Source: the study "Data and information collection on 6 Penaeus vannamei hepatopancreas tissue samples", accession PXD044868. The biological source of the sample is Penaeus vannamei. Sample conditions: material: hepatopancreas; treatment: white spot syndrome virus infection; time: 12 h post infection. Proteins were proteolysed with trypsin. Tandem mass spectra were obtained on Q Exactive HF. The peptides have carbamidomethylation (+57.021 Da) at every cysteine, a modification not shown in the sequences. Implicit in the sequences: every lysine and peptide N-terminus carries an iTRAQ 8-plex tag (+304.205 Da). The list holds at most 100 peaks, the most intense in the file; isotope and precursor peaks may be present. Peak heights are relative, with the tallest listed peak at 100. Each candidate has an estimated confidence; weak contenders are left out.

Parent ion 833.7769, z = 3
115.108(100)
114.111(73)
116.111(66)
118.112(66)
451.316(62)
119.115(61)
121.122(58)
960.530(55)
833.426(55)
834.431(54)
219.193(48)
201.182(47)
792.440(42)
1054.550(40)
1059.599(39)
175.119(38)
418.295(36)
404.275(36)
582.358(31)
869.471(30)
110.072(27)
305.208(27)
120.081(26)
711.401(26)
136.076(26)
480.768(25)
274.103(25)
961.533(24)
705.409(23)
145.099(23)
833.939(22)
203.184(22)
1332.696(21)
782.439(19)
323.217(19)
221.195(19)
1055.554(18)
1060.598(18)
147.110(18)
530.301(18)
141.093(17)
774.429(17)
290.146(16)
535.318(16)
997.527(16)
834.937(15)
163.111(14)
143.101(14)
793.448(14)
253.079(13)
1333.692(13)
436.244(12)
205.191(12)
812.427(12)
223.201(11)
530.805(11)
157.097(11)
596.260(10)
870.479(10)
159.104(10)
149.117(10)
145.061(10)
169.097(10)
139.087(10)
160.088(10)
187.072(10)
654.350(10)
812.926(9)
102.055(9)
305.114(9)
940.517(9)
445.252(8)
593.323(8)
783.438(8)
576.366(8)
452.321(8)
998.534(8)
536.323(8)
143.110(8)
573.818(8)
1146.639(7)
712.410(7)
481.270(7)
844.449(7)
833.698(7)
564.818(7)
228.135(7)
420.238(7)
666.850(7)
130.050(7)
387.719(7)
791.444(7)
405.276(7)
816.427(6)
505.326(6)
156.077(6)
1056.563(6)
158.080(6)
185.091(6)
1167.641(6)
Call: ISAESPAVSGEIGGASAEMK
Reliability: 0.99
Modified residues: only the fixed ones | Explained intensity: 53% | Bond coverage: 16 of 19 | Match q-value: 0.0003 | From protein: Neuroblast differentiation-associated protein AHNAK (C7M84_008333, A0A423T9R6) | Organism: Penaeus vannamei | Observed mass: 2498.309 Da | Order taken from the database: P6-A7, G10-E11, G14-A15
Ions assigned: 102.055 imm(E), 114.111 reporter, 115.108 reporter, 116.111 reporter, 118.112 reporter, 119.115 reporter, 121.122 reporter, 228.135 internal IGG, 274.103 internal SGE, 418.295 b1, 451.316 y1, 452.321 y1+i, 505.326 b2, 576.366 b3, 582.358 y2, 705.409 b4, 711.401 y3, 712.410 y3+i, 774.429 b5-H2O, 782.439 y4, 783.438 y4+i, 792.440 b5, 793.448 b5+i, 869.471 y5, 870.479 y5+i, 960.530 b7, 961.533 b7+i, 997.527 y7, 998.534 y7+i, 1054.550 y8, 1055.554 y8+i, 1056.563 y8+2i, 1059.599 b8, 1060.598 b8+i, 1146.639 b9, 1167.641 y9, 1332.696 b11, 1333.692 b11+i